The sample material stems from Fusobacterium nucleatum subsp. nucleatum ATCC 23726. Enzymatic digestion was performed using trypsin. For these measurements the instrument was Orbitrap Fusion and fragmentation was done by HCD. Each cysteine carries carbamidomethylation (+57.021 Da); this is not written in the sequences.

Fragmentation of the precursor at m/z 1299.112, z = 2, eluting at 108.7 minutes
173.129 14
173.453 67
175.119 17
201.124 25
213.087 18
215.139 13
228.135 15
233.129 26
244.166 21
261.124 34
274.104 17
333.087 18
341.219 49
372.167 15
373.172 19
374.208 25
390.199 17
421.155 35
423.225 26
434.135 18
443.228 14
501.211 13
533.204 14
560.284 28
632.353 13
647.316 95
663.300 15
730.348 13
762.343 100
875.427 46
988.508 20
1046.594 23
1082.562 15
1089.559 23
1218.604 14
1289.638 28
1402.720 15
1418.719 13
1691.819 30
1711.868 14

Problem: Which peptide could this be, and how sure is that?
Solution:
- VTGDCPYLSSDIAETILN(+0.98)SHFEK - very high

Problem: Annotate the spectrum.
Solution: y6 762.343, y5 647.316, y7 875.427, internal-CPY 421.155, internal-PY 261.124, y15 1691.819, y11 1289.638, y4 560.284, internal-PY-CO 233.129, y3 423.225, internal-PYL 374.208, b2 201.124, y9 1089.559, y8 988.508, b4 373.172, internal-TGDC 434.135, internal-GDC 333.087, internal-TGD 274.104, internal-PYLSSD 663.300, internal-SHF 372.167, y12 1402.720, y10 1218.604, a2 173.129, b5 533.204, internal-SHFE 501.211, internal-TI 215.139